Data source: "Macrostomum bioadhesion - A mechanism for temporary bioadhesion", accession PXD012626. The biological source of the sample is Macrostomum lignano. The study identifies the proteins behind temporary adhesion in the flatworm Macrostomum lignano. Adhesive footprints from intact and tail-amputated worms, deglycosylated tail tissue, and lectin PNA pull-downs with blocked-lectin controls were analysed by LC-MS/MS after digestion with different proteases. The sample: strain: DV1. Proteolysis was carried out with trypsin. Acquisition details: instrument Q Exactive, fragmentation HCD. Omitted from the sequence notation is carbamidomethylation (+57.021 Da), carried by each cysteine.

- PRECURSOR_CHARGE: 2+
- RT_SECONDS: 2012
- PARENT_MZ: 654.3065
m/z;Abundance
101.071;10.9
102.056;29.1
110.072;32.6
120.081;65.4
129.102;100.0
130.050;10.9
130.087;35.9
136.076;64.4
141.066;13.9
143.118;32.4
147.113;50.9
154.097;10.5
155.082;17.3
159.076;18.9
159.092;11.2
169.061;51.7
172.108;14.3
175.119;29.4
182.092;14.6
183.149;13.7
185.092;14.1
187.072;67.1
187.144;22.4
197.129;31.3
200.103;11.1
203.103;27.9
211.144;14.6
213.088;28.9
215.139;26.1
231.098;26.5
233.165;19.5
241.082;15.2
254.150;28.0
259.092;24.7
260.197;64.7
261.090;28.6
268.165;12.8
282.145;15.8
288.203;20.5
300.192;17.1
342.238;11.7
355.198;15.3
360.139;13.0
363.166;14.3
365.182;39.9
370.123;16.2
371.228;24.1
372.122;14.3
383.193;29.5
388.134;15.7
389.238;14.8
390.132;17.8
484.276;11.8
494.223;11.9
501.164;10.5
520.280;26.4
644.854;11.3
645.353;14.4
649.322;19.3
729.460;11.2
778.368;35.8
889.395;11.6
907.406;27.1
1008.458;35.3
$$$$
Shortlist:
* EGLTEEEMELK	99%
Modifications: none | Elemental formula: C54H90N12O23S | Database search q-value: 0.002 | Measured neutral mass: 1306.598 Da | Cleavage: one end was not made by the enzyme | Order taken from the database: E1-G2
Identified fragments: 129.102 y1-H2O, 187.072 b2, 260.197 y2, 169.061 b2-H2O, 147.113 y1, 130.087 y1-NH3, 778.368 y6, 1008.458 y8, 383.193 b4-H2O, 102.056 a1, 907.406 y7, 520.280 y4, 371.228 y3-H2O, 649.322 y5, 159.076 a2, 390.132 internal EEM, 370.123 internal EEE-H2O, 282.145 b3-H2O, 388.134 internal EEE, 389.238 y3, 372.122 internal EEM-H2O, 360.139 internal TEE, 889.395 y7-H2O